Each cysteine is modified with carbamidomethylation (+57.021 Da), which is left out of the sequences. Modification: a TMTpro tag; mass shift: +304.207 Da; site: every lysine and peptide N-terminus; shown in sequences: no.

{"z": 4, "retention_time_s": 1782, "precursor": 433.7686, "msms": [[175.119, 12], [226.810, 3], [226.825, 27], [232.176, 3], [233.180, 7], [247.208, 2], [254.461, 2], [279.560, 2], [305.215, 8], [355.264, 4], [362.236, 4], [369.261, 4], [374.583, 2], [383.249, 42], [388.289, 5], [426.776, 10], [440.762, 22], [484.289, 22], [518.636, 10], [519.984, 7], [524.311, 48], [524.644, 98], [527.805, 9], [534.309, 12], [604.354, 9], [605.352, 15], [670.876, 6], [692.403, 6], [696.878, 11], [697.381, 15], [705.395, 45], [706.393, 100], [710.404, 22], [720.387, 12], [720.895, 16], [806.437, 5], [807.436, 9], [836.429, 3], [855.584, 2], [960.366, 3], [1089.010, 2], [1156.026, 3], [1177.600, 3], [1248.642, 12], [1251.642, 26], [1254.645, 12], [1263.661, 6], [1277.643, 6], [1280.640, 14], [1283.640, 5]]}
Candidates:
- KDDSAKR (95%)
Molecular formula: C56[13C]21H133N15[15N]6O22
Monoisotopic mass: 1731.0461 Da
Matched intensity: 22%
Measured neutral mass: 1731.045 Da
Fragment assignments:
y1	175.119
y3+++	226.825
tag ion	305.215
b1++	369.261
y4++	383.249
b2++	426.776
y5++	440.762
b3++	484.289
b6+++	519.984
b4++	527.805

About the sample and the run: Enzyme used for proteolysis: trypsin. The instrument was Orbitrap Fusion Lumos.